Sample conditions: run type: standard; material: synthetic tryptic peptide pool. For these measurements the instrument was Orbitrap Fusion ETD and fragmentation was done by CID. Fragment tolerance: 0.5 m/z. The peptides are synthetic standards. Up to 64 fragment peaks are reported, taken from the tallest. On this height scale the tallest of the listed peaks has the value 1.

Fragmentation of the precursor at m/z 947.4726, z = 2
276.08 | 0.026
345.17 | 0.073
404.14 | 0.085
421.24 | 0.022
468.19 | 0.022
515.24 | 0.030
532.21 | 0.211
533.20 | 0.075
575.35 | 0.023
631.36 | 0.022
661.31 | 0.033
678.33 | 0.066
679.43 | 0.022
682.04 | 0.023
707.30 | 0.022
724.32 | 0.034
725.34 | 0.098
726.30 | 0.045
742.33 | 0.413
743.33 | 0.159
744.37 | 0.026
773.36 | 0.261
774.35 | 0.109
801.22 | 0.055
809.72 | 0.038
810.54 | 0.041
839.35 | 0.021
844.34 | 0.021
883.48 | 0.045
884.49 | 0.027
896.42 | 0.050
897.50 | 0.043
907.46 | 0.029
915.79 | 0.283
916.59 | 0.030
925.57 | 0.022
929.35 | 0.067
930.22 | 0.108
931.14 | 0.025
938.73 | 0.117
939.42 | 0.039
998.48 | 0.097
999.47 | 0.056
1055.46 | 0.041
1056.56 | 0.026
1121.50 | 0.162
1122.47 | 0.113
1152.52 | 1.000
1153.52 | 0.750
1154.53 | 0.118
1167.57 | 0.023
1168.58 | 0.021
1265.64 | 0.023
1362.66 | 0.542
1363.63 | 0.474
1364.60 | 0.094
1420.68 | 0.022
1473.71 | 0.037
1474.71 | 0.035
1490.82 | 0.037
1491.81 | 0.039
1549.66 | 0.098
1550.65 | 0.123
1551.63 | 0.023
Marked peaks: {"y3": 345.17, "y5": 575.35, "y7": 773.36, "y8": 844.34, "y10": 998.48, "y11": 1055.46, "y12": 1152.52, "y13": 1265.64, "y14": 1362.66, "y14++": 682.04, "y15": 1490.82, "b2": 276.08, "b3": 404.14, "b4": 532.21, "b6": 742.33, "b7": 839.35, "b8": 896.42, "b11": 1121.50, "b14": 1420.68, "b15": 1549.66, "y9-H2O": 883.48, "y15-NH3": 1473.71, "b4-NH3": 515.24, "b6-H2O": 724.32, "b6-NH3": 725.34, "precursor-H2O++": 938.73, "b4 13C": 533.20, "b6-NH3 13C": 726.30, "b6 13C": 743.33, "y7 13C": 774.35, "y10 13C": 999.47, "y11 13C": 1056.56, "b11 13C": 1122.47, "y12 13C": 1153.52, "y14 13C": 1363.63, "y15-NH3 13C": 1474.71, "y15 13C": 1491.81}
Proposed sequence: M[Oxidation]QQQPLPGPGAPTTEPTK
Confidence: 0.99
Modifications: oxidation on M1
Formula: C81H132N22O28S
Bond coverage: 12 of 17
Observed mass: 1892.931 Da
Residues whose order the peaks leave open: M1-Q2, P9-G10, P12-T13, P16-K18